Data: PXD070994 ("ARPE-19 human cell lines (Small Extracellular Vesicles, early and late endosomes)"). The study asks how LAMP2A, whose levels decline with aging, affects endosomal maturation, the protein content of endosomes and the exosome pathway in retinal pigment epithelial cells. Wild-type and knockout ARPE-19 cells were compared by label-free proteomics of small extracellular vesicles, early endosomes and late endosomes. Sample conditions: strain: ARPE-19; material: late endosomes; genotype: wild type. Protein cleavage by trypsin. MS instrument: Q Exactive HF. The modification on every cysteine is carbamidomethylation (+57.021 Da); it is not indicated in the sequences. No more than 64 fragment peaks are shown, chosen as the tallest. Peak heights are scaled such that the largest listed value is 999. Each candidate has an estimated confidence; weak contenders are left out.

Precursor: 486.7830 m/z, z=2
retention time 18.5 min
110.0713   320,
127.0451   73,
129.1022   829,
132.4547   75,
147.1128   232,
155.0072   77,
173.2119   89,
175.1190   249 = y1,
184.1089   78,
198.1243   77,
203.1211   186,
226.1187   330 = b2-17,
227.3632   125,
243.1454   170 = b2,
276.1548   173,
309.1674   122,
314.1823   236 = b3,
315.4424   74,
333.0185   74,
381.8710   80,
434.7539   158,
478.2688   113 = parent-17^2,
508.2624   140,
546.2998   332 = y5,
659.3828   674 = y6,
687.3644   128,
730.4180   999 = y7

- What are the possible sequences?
  NKALANSVR [99%]

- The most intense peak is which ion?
  m/z 730.4180 is labelled y7, which refers to the last 7 residues (ALANSVR), charge 1+.